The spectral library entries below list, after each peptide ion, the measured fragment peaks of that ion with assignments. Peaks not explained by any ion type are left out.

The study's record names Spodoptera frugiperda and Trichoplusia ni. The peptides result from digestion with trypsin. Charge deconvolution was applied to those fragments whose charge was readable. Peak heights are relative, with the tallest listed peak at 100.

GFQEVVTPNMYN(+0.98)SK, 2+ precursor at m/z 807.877
854.375|100 [y7+]
1054.487|85 [y9+]
955.423|61 [y8+]
1153.563|37 [y10+]
258.108|30 [int(QE)]
177.102|28 [a2+]
462.197|26 [b4+]
333.156|20 [b3+]
621.238|16 [int(PNMYN(+0.98))]
234.145|14 [y2+]
205.097|14 [b2+]
512.237|13 [y4+]
643.281|13 [y5+]
1282.598|12 [y11+]
357.178|12 [int(QEV)]
349.170|11 [y3+]
212.103|8 [int(PN)]
343.145|7 [int(PNM)]
120.081|6 [F immonium]
757.316|6 [y6+]
339.166|6 [int(QEV-H2O)]
276.133|4 [int(FQ)]
240.096|4 [int(QE-H2O)]
837.338|4 [y7-NH3+]
Chance of being right: 99%